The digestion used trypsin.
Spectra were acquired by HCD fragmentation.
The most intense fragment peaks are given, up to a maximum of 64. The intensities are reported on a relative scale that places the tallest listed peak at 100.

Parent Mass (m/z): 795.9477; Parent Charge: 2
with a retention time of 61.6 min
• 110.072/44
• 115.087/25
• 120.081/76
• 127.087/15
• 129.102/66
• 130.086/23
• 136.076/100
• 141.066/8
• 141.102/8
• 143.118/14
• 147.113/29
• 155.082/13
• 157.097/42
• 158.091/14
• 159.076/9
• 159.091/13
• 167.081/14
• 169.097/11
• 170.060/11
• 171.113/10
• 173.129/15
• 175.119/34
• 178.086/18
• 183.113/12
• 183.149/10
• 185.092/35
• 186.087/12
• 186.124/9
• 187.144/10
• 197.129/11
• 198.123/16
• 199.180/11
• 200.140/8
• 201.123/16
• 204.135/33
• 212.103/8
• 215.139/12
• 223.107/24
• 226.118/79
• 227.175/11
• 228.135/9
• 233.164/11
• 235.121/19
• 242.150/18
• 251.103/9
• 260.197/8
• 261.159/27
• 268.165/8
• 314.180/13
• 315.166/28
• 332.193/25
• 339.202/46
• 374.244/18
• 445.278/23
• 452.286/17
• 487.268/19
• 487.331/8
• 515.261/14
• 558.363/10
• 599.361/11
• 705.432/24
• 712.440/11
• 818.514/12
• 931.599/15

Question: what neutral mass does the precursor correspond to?
Neutral mass = 2 × (m/z − 1.00728) = 1589.881 Da.

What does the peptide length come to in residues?
It has 14 residues.

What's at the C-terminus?
That is lysine (K).

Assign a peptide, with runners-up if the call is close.
YSPSPQLIFIIQGK, probability 99%

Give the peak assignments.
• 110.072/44 [?]
• 115.087/25 [?]
• 120.081/76 [Imm-F]
• 127.087/15 [?]
• 129.102/66 [y1-H2O]
• 130.086/23 [y1-NH3]
• 136.076/100 [Imm-Y]
• 141.066/8 [?]
• 141.102/8 [?]
• 143.118/14 [?]
• 147.113/29 [y1]
• 155.082/13 [?]
• 157.097/42 [?]
• 158.091/14 [?]
• 159.076/9 [?]
• 159.091/13 [?]
• 167.081/14 [?]
• 169.097/11 [?]
• 170.060/11 [?]
• 171.113/10 [?]
• 173.129/15 [?]
• 175.119/34 [?]
• 178.086/18 [?]
• 183.113/12 [?]
• 183.149/10 [?]
• 185.092/35 [?]
• 186.087/12 [?]
• 186.124/9 [y2-H2O]
• 187.144/10 [?]
• 197.129/11 [?]
• 198.123/16 [?]
• 199.180/11 [?]
• 200.140/8 [?]
• 201.123/16 [?]
• 204.135/33 [y2]
• 212.103/8 [?]
• 215.139/12 [?]
• 223.107/24 [a2]
• 226.118/79 [?]
• 227.175/11 [?]
• 228.135/9 [?]
• 233.164/11 [?]
• 235.121/19 [?]
• 242.150/18 [?]
• 251.103/9 [b2]
• 260.197/8 [?]
• 261.159/27 [?]
• 268.165/8 [?]
• 314.180/13 [y3-H2O]
• 315.166/28 [y3-NH3]
• 332.193/25 [y3]
• 339.202/46 [int. PQL]
• 374.244/18 [int. LIF]
• 445.278/23 [y4]
• 452.286/17 [int. PQLI]
• 487.268/19 [?]
• 487.331/8 [int. LIFI]
• 515.261/14 [?]
• 558.363/10 [y5]
• 599.361/11 [?]
• 705.432/24 [y6]
• 712.440/11 [int. PQLIFI]
• 818.514/12 [y7]
• 931.599/15 [y8]

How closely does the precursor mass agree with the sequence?
Using the theoretical m/z of 795.9481, one obtains an error of -0.6 ppm.

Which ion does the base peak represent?
The peak at m/z 136.076 is assigned to Imm-Y, which represents the immonium ion of tyrosine.

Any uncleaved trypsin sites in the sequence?
None were missed.

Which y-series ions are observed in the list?
y1, y2, y3, y4, y5, y6, y7 and y8.